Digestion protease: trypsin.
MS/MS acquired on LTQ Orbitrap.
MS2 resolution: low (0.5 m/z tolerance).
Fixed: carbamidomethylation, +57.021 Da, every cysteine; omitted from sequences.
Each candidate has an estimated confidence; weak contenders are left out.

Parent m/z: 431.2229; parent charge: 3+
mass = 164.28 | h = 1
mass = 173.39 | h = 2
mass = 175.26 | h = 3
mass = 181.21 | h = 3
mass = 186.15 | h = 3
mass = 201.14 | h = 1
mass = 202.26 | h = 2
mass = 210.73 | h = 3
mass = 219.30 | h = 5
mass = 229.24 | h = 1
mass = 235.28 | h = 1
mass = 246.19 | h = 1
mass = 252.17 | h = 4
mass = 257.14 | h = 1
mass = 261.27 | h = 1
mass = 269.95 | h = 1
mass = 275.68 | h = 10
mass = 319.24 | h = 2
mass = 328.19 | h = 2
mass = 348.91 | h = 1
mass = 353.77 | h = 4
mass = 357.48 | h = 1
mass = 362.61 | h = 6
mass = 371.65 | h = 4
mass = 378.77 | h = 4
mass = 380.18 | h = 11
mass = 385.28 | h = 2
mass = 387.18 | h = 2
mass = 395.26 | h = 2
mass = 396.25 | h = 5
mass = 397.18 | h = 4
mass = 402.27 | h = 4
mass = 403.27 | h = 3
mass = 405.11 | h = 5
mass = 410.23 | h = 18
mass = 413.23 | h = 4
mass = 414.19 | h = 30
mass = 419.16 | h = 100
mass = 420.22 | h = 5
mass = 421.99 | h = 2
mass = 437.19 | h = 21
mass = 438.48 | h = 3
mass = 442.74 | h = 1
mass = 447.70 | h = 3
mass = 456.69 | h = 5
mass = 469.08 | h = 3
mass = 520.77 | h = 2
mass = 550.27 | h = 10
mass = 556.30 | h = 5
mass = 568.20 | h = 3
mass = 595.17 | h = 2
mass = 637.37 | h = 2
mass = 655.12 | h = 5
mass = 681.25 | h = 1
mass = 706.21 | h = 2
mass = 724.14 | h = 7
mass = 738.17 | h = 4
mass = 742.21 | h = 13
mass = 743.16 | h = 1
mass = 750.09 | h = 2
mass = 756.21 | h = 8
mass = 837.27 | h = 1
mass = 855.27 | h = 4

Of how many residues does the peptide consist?
Its length is 12 residues.

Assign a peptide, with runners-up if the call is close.
1. VAHMESSLGQAR[Label:13C(6)] | confident, 99%

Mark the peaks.
y1 +R[Label:13C(6)] (181.21), y2 +A (252.17), y3 +Q (380.18), y4 +G (437.19), y5 +L (550.27), b5 (568.20), b6 +S (655.12), b7 +S (742.21), b7 2+ (371.65), b8 +L (855.27), b9 2+ +G (456.69), b10 2+ +Q (520.77), b11 2+ +A (556.30), y5 2+ or b5-H2O 2+ (275.68), y4-H2O or b8-H2O 2+ (419.16), b7 M+1 (743.16)

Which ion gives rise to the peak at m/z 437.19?
That's y4 at m/z 437.19, in other words the last 4 residues (GQAR), charge 1+.

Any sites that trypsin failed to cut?
It has none.

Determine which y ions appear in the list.
y1, y2, y3, y4 and y5.

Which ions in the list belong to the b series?
b5, b6, b7, b8, b9, b10 and b11.